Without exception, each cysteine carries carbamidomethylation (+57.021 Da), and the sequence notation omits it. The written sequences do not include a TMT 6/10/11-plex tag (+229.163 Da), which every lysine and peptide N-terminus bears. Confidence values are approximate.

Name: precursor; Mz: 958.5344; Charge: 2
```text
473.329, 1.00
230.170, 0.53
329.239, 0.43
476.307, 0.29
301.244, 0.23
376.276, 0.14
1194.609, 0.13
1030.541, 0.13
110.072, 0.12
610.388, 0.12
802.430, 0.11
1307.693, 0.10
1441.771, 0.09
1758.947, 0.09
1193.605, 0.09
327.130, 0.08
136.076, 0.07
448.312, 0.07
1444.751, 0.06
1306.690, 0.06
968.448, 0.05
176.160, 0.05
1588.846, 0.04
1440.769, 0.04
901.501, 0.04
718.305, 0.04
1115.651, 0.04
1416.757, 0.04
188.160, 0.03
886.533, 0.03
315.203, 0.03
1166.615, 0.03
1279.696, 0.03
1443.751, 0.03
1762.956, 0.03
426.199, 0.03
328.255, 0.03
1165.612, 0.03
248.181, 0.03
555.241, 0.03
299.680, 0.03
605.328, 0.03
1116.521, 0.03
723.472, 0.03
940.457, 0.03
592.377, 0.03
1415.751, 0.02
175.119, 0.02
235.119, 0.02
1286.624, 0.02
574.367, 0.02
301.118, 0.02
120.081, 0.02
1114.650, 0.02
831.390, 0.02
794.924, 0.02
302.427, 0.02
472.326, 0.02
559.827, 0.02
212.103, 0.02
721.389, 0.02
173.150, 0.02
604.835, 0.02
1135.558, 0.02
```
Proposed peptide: VFPGGDVEYLHPK (0.99)
Calculated mass: 1915.0609 Da; Precursor error: -3.5 ppm; Intensity explained: 76%; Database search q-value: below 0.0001; Measured neutral mass: 1915.054 Da; Order not shown by the fragments: P3-D6
Peak annotations: imm H = 110.072, imm F = 120.081, imm Y = 136.076, internal-PGG = 212.103, whole tag = 230.170, internal-HP = 235.119, a1 = 301.244, internal-PGGD = 327.130, b1 = 329.239, y1 = 376.276, internal-PGGDV = 426.199, a2 = 448.312, y2 = 473.329, b2 = 476.307, internal-PGGDVE = 555.241, y3-H2O = 592.377, y3 = 610.388, y4 = 723.472, b6 = 802.430, y5 = 886.533, b7 = 901.501, b8 = 1030.541, y7 = 1114.650, a9 = 1165.612, a9 iso1 = 1166.615, b9 = 1193.605, b10 = 1306.690, a11 = 1415.751, a11 iso1 = 1416.757, y11 = 1440.769, b11 = 1443.751

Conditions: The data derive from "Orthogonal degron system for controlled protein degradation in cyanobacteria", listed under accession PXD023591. The sample is from Synechococcus elongatus PCC 7942 = FACHB-805. Acetone precipitation, TFE-assisted reduction/alkylation, trypsin/LysC digestion, C18 StageTip cleanup, TMT labelling and pooling; nanoLC C18 125-min gradient on Q Exactive HF-X, top-15 HCD DDA. Sample conditions: strain: PCC 7942; method: TMT labelling, nanoLC-MS/MS Q Exactive HF-X, HCD DDA; mixed conditions: uninduced, 2 h induced, 4 h induced degron system (3 replicates each). The enzyme used for digestion was trypsin.